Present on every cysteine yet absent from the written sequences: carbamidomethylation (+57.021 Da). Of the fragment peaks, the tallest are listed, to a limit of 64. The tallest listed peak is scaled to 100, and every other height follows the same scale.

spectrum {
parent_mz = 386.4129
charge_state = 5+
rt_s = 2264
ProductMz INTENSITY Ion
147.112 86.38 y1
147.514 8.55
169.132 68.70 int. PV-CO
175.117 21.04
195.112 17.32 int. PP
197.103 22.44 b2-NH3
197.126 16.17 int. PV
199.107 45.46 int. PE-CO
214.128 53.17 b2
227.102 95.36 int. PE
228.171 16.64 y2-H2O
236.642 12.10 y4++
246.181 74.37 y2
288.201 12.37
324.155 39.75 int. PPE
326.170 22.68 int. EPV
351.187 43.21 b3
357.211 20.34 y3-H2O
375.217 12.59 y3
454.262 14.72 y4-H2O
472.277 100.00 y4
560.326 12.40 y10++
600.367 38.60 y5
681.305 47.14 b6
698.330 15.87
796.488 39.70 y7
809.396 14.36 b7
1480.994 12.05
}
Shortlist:
  GRHNSEKPPEPVKPEVK, very high
Chemical formula: C84H138N26O26
Theoretical neutral mass: 1927.0276 Da
Mass error: +0.3 ppm
Intensity explained: 93%
Backbone bonds with an ion: 10 of 16
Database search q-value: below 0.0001
Neutral mass: 1927.028 Da
Residues the ladder does not order: G1-R2, N4-E6, P8-E10, P11-V12

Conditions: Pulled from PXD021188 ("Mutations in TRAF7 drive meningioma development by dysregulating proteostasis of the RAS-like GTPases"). Sample origin: Homo sapiens. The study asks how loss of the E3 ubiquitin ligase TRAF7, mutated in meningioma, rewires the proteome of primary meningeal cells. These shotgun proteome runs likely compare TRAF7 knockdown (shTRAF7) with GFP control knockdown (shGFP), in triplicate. Experimental condition: material: primary meningeal cells; extract: tryptic digest, total proteome. Digestion was done with trypsin. The instrument used was Q Exactive HF.